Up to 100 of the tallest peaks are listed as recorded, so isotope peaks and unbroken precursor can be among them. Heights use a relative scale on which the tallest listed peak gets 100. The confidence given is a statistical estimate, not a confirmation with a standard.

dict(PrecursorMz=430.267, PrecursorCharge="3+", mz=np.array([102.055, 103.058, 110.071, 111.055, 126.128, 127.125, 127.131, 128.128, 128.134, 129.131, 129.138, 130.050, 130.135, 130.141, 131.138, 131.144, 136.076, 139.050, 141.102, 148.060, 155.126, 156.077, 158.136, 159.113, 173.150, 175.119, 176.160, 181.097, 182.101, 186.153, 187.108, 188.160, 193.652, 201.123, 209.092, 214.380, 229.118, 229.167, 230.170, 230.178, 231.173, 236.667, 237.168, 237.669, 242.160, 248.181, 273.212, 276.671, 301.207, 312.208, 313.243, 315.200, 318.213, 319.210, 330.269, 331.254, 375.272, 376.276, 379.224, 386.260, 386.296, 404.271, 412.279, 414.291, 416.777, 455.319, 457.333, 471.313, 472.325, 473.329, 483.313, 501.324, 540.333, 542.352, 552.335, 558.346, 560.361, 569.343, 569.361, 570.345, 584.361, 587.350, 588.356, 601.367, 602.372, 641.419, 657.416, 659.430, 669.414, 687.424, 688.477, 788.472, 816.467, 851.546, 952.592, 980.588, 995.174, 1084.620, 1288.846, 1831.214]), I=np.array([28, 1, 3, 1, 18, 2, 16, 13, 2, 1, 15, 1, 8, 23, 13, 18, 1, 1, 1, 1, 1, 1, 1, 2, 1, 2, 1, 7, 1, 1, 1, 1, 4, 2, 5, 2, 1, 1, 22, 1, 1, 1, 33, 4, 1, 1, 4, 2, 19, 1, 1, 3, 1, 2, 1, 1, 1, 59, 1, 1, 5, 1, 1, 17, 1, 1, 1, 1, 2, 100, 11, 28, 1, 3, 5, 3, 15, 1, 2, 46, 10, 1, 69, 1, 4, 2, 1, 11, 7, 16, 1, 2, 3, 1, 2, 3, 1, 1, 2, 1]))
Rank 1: (+229.16)-AISSVEPK(+229.16)
Match confidence: very high, 99%
Molecular formula: C52[13C]8H103N11[15N]2O17; Calculated monoisotopic mass: 1287.7804 Da; Bond coverage: 7 of 7; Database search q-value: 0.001; Protein match: Envoplakin (EVPL, Q92817); Location: 1126-1133; Species: Homo sapiens; Observed mass: 1287.779 Da
Explained peaks:
y1 376.276
y2 473.329
y2 2+ 237.168
y3 602.372
y5 788.472
b1 301.207
b2 414.291
b3 501.324
b4 588.356
b5 687.424
b6 816.467
y2-H2O 455.319
y3-H2O 584.361
b3-H2O 483.313
b4-H2O 570.345
b5-H2O 669.414
a1 273.212
a2 386.296
a4 560.361
a5 659.430
int(SV-CO) 159.113
int(SV) 187.108
int(IS) 201.123
int(VE) 229.118
immonium E 102.055
whole tag 230.170
reporter ion 126.128
reporter ion 127.125
reporter ion 127.131
reporter ion 128.128
reporter ion 128.134
reporter ion 129.131
reporter ion 129.138
reporter ion 130.135
reporter ion 130.141
reporter ion 131.138
reporter ion 131.144
immonium E isotope 103.058
whole tag isotope 231.173
y2 2+ isotope 237.669

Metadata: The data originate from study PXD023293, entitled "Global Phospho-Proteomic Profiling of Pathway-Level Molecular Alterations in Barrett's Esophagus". Sample source (organism): Homo sapiens. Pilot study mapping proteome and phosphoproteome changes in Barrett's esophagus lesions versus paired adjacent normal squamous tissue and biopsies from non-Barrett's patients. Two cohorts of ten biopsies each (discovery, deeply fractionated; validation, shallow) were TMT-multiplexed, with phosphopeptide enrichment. The sample: material: esophageal biopsy; multiplexed: Barrett's esophagus, paired adjacent normal and non-Barrett's control biopsies. Proteolytic enzyme: trypsin. Acquisition was done on Q Exactive HF-X. The peak lists were processed by MaxQuant, which moves fragments of known charge to their 1+ m/z.